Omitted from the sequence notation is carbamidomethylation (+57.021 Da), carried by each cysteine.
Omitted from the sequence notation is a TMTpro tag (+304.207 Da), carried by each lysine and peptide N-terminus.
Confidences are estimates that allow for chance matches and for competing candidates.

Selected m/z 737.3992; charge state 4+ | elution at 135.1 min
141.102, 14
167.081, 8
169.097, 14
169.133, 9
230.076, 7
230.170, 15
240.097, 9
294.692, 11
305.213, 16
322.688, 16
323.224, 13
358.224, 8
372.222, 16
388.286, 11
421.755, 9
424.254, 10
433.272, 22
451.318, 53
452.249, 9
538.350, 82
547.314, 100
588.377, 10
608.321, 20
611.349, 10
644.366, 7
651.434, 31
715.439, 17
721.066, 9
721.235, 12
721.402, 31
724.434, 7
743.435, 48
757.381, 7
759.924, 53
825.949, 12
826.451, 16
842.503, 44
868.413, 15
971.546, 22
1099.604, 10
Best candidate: QNPVVEQNSQPPSGLSSNQLSK
Confidence: 99%
Mods: only the fixed ones | Molecular formula: C113[13C]14H210N32[15N]4O43 | Precursor error: -0.9 ppm | Backbone bonds with an ion: 11 of 21 | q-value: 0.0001 | Order not fixed by the main ion series: N8-Q10, P11-Q19
Marked peaks:
141.102, 14 = unassigned
167.081, 8 = unassigned
169.097, 14 = unassigned
169.133, 9 = unassigned
230.076, 7 = unassigned
230.170, 15 = unassigned
240.097, 9 = unassigned
294.692, 11 = unassigned
305.213, 16 = whole tag
322.688, 16 = unassigned
323.224, 13 = unassigned
358.224, 8 = unassigned
372.222, 16 = unassigned
388.286, 11 = unassigned
421.755, 9 = unassigned
424.254, 10 = unassigned
433.272, 22 = b1
451.318, 53 = y1
452.249, 9 = int. PPSGL
538.350, 82 = y2
547.314, 100 = b2
588.377, 10 = unassigned
608.321, 20 = unassigned
611.349, 10 = unassigned
644.366, 7 = b3
651.434, 31 = y3
715.439, 17 = a4
721.066, 9 = unassigned
721.235, 12 = unassigned
721.402, 31 = unassigned
724.434, 7 = unassigned
743.435, 48 = b4
757.381, 7 = unassigned
759.924, 53 = y12(2+)
825.949, 12 = unassigned
826.451, 16 = unassigned
842.503, 44 = b5
868.413, 15 = unassigned
971.546, 22 = b6
1099.604, 10 = b7

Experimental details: Sample origin: Homo sapiens. Sample conditions: method: TMTpro 18-plex, Orbitrap HCD MS2. Peptides were generated by digestion with trypsin. Fragmentation = HCD.